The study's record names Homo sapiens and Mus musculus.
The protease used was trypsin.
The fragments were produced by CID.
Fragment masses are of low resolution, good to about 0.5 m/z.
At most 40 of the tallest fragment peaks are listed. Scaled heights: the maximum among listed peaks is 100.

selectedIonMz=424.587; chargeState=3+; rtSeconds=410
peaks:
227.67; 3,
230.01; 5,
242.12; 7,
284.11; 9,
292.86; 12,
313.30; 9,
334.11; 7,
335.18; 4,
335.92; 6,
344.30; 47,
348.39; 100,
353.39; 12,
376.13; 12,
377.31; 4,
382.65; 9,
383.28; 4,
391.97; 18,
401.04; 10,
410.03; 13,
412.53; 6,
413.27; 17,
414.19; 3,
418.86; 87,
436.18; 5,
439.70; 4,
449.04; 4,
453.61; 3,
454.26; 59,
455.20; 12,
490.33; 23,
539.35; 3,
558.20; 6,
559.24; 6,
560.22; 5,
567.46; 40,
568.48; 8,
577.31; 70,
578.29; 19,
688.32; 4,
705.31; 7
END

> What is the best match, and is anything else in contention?
(+229.16)-SHIQSNK(+229.16)
Probability correct: 98%

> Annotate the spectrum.
348.39  b4++
418.86  parent-H2O+++
577.31  y3
454.26  b2
344.30  y4-H2O++
567.46  b3
490.33  y2
578.29  y3 13C
391.97  b5++
410.03  y5++
376.13  y1
353.39  y4++
455.20  b2 13C
284.11  b3++
382.65  b5-H2O++
568.48  b3 13C
705.31  y4
559.24  y3-H2O
436.18  b2-H2O
377.31  y1 13C
227.67  b2++
539.35  a3

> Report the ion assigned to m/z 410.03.
Assignment for m/z 410.03: y5++, i.e. the last 5 residues (IQSNK), charge 2+.

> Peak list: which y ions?
y1, y2, y3, y4 and y5.